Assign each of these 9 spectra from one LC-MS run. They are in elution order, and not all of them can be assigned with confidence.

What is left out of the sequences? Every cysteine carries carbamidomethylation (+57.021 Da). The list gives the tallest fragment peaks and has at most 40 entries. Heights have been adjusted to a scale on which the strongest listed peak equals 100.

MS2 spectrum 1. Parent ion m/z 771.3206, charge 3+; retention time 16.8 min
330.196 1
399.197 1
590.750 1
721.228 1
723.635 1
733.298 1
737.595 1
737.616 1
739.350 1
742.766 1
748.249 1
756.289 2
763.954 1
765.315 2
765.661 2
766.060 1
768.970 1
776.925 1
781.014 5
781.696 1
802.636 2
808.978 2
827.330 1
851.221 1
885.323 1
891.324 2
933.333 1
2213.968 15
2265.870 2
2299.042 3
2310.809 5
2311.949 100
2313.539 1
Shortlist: no reliable match

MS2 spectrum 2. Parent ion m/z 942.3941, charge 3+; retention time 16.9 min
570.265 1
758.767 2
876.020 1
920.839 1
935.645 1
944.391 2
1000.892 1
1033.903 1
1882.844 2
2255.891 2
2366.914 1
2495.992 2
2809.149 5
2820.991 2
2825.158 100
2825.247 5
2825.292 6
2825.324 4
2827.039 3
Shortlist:
1) GQQQQQQQQGAVGHGY(ph)Y(ph)MAGGTSQK [35%]
2) GQQQQQQQQGAVGHGY(ph)YMAGGTS(ph)QK [5%]
3) GQQQQQQQQGAVGHGYY(ph)MAGGTS(ph)QK [5%]
4) none of these [55%]
Annotated peaks, assuming the first:
| m/z | ion |
|---|---|
| 570.265 | b5 |
| 758.767 | y13^2 |
| 2255.891 | y20 |
| 2366.914 | y21-17 |
| 2825.158 | p |

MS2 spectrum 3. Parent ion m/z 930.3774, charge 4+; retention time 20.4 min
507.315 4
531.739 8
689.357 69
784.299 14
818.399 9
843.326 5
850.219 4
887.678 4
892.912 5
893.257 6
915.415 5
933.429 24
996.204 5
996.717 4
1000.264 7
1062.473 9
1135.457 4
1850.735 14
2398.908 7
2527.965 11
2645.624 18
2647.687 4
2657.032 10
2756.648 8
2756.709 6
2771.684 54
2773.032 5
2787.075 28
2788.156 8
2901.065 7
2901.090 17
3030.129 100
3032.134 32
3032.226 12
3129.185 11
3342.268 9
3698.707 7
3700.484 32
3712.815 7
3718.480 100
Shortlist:
1) S(ph)VSDPVEDKKEQESDEEEEEEEEDEPSGATTR [30%]
2) SVS(ph)DPVEDKKEQESDEEEEEEEEDEPSGATTR [30%]
3) SVSDPVEDKKEQES(ph)DEEEEEEEEDEPSGATTR [25%]
Annotated peaks, assuming the first:
| m/z | ion |
|---|---|
| 531.739 | y10^2 |
| 689.357 | y7 |
| 818.399 | y8 |
| 843.326 | b21^3 |
| 915.415 | y9-18 |
| 933.429 | y9 |
| 1062.473 | y10 |
| 1135.457 | b19^2 |
| 2398.908 | b20 |
| 2527.965 | b21 |
| 2657.032 | b22 |
| 2901.090 | b24 |
| 3030.129 | b25 |
| 3342.268 | b29 |
| 3718.480 | p |

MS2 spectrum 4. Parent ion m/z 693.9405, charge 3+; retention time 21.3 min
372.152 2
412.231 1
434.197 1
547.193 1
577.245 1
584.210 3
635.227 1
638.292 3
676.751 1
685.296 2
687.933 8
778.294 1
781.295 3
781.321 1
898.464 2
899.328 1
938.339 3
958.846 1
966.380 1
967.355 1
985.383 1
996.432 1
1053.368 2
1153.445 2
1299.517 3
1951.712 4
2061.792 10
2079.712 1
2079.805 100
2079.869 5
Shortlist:
1) CRDDSFFGETSHNY(ph)HK [85%]
2) none of these [15%]
Modifications: phosphorylation on Y14
Annotated peaks:
| m/z | ion |
|---|---|
| 547.193 | b4 |
| 687.933 | p-18^3 |
| 778.294 | y5 |
| 781.295 | b6 |
| 958.846 | b15-17^2 |
| 966.380 | y7 |
| 967.355 | b15^2 |
| 985.383 | b8 |
| 1299.517 | y10 |
| 2079.805 | p |

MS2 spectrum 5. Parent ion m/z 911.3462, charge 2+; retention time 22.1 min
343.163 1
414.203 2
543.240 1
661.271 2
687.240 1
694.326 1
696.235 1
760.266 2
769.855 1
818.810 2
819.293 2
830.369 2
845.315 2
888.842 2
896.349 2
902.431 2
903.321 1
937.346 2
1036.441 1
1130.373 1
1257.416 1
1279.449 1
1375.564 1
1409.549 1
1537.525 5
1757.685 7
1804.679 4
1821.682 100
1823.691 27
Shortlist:
1) NAVEEY(ph)VY(ph)EM(ox)RDK [90%]
Modifications: phosphorylation on Y6, phosphorylation on Y8 and oxidation on M10
Annotated peaks:
| m/z | ion |
|---|---|
| 414.203 | b4 |
| 543.240 | b5 |
| 694.326 | y5 |
| 696.235 | y9-17^2 |
| 760.266 | y10-18^2 |
| 818.810 | y11^2 |
| 845.315 | y12-18^2 |
| 937.346 | y6 |
| 1257.416 | b9 |
| 1279.449 | y8 |
| 1537.525 | y10 |
| 1821.682 | p |

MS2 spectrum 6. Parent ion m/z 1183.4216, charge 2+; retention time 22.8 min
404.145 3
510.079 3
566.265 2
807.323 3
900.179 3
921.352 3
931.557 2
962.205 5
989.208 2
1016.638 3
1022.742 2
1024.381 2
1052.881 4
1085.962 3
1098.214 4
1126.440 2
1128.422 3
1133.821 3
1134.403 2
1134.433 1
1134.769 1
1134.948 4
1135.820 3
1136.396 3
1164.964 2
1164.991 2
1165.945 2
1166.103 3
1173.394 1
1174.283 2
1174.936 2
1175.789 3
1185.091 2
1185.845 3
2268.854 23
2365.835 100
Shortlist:
1) NM(ox)GGPYGGGNY(ph)GPGGS(ph)GGSGGYGGR [25%]
2) NM(ox)GGPYGGGNY(ph)GPGGSGGS(ph)GGYGGR [25%]
3) none of these [50%]
Annotated peaks, assuming the first:
| m/z | ion |
|---|---|
| 566.265 | y6 |
| 807.323 | b9 |
| 921.352 | b10 |
| 1024.381 | y22^2 |
| 1052.881 | y23^2 |
| 1128.422 | y13-17 |
| 1134.433 | p-98^2 |
| 2365.835 | p |

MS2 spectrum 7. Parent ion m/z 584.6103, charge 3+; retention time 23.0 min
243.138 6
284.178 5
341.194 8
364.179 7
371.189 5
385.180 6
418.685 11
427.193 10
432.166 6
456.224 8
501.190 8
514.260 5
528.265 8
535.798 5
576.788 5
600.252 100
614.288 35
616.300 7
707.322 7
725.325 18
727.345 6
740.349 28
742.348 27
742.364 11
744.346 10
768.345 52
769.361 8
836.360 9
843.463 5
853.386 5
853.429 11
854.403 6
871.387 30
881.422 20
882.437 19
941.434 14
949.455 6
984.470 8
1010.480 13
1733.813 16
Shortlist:
1) RTY(ph)VPALEQSADGHK [99%]
Modifications: phosphorylation on Y3
Annotated peaks:
| m/z | ion |
|---|---|
| 341.194 | y3 |
| 427.193 | y8-18^2 |
| 456.224 | y4 |
| 501.190 | b3 |
| 528.265 | y10^2 |
| 576.788 | y11^2 |
| 600.252 | b4 |
| 614.288 | y6 |
| 725.325 | y7-17 |
| 740.349 | a6 |
| 742.348 | y7 |
| 768.345 | b6 |
| 853.386 | y8-18 |
| 853.429 | a7 |
| 871.387 | y8 |
| 881.422 | b7 |
| 984.470 | y9 |
| 1010.480 | b8 |

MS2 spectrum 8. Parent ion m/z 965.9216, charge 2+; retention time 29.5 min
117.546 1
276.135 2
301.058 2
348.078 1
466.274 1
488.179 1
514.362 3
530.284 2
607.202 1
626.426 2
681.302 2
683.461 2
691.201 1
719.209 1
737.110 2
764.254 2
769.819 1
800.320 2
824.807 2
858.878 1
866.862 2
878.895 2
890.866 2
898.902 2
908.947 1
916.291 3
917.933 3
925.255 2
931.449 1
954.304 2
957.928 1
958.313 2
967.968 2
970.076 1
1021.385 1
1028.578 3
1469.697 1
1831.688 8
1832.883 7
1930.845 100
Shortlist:
1) SSFSS(ph)DPDESEGIPLKR [45%]
2) SSFS(ph)SDPDESEGIPLKR [25%]
3) S(ph)SFSSDPDESEGIPLKR [15%]
4) none of these [15%]
Annotated peaks, assuming the first:
| m/z | ion |
|---|---|
| 683.461 | y6 |
| 691.201 | b6 |
| 878.895 | y15^2 |
| 1021.385 | b10-98 |
| 1028.578 | y9 |
| 1930.845 | p |

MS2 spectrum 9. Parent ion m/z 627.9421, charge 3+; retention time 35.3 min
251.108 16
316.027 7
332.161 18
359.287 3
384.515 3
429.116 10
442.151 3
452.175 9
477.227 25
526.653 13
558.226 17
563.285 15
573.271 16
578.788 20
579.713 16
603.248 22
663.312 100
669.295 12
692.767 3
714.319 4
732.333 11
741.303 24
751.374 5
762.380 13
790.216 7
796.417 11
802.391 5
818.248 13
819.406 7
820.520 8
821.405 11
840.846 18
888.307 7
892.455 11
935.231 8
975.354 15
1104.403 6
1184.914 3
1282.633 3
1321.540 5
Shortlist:
1) SVVDYNAY(ph)AGVWSQDK [80%]
2) SVVDY(ph)NAYAGVWSQDK [10%]
Annotated peaks, assuming the first:
| m/z | ion |
|---|---|
| 332.161 | y5^2 |
| 429.116 | internal NAY(ph) |
| 477.227 | y4 |
| 558.226 | y9-18^2 |
| 663.312 | y5 |
| 732.333 | b7-17 |
| 741.303 | y12^2 |
| 762.380 | y6 |
| 819.406 | y7 |
| 975.354 | b8-17 |

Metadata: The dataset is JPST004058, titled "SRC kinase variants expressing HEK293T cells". The sample originates from Homo sapiens. Proteins were subjected to digestion with trypsin.